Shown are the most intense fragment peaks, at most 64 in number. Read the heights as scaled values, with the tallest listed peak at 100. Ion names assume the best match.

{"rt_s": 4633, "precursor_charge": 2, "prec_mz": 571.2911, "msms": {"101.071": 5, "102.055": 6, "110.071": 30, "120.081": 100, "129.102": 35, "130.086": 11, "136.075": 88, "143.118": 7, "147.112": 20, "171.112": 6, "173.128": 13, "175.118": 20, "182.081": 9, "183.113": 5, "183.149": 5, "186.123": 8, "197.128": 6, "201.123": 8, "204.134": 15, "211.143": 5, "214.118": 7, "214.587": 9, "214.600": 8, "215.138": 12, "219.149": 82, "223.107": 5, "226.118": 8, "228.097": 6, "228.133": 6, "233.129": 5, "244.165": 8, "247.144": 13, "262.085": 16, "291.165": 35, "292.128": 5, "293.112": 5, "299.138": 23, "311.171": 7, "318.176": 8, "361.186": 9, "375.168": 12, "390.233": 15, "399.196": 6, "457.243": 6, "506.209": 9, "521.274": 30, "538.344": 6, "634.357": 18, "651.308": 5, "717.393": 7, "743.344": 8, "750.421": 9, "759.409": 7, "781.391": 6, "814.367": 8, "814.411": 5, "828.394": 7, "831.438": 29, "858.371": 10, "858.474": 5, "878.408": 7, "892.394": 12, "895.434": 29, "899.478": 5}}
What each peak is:
| m/z | ion |
|---|---|
| 120.081 | Imm-F |
| 129.102 | y1-H2O |
| 130.086 | y1-NH3 |
| 147.112 | y1 |
| 186.123 | y2-H2O |
| 204.134 | y2 |
| 214.118 | int. VN |
| 219.149 | a2 |
| 247.144 | b2 |
| 262.085 | int. NM[+15.9949] |
| 291.165 | y3 |
| 361.186 | b3 |
| 375.168 | int. NM[+15.9949]I |
| 390.233 | y4 |
| 506.209 | int. NM[+15.9949]IM |
| 521.274 | y5 |
| 634.357 | y6 |
| 717.393 | y7-CH4SO |
| 781.391 | y7 |
| 831.438 | y8-CH4SO |
| 878.408 | y8-NH3 |
| 895.434 | y8 |
Possible sequences:
* FVNM[+15.9949]IMVSGK (75%)
* FVNM[+15.9949]LMVSGK (25%)
The I/L forms fit the peaks equally well.

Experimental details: Sample details: organism: microbial mat metagenome (Epsilon- and Gammaproteobacteria); material: filamentous microbial biofilm; setting: shallow-water marine gas vent, about 3 m depth; extract: total protein, Laemmli buffer and urea, in-gel trypsin digest; method: label-free nanoLC-MS/MS, C18, Q Exactive HF, data-dependent acquisition. Protease used: trypsin.